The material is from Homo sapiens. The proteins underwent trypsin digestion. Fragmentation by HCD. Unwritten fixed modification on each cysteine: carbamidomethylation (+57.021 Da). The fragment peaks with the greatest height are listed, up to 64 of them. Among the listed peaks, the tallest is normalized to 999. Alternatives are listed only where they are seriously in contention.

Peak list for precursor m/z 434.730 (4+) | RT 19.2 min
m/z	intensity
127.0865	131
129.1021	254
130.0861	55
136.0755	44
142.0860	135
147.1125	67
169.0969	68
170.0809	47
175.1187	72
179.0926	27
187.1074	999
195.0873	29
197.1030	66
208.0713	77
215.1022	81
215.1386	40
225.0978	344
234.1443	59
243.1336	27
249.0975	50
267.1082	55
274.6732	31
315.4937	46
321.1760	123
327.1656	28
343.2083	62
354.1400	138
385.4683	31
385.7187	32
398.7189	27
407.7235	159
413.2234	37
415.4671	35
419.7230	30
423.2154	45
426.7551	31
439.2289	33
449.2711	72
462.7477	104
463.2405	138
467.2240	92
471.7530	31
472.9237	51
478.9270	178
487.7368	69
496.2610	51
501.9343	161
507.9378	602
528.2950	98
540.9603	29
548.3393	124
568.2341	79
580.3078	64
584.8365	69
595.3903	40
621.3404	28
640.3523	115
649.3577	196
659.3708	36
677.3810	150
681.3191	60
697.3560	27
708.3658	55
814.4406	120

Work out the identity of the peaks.
a2 at 187.11 | y13+++ at 507.94 | int. SH at 225.10 | y1-H2O at 129.10 | y11++ at 649.36 | y12+++ at 478.93 | y7++ at 407.72 | y6 at 677.38 | int. SHE at 354.14 | y8-NH3++ at 463.24 | y5 at 548.34 | y3 at 321.18 | y7 at 814.44 | y11-H2O++ at 640.35 | y8-H2O++ at 462.75 | y9++ at 528.30 | int. SHEI at 467.22 | b2 at 215.10 | b5 at 568.23 | y4 at 449.27 | y10++ at 584.84 | y1 at 147.11 | int. SH-CO at 197.10 | b6 at 681.32 | y2 at 234.14 | int. HE at 267.11 | b12++ at 708.37 | y1-NH3 at 130.09 | int. HE-H2O at 249.10 | int. EI-CO at 215.14 | y6-H2O at 659.37 | y5++ at 274.67 | y8++ at 471.75 | y14+++ at 540.96 | y7-H2O++ at 398.72 | int. EI at 243.13

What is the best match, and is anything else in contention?
1. DVSHEIIQHEVKSSK (confidence 99%)

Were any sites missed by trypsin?
The sequence shows 1: after K12.

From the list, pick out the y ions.
y1, y2, y3, y4, y5, y6, y7, y8, y9, y10, y11, y12, y13 and y14.

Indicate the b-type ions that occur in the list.
b2, b5, b6 and b12.

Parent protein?
E3 ubiquitin-protein ligase RBBP6 (RBBP6, Q7Z6E9), residues 1379 to 1393.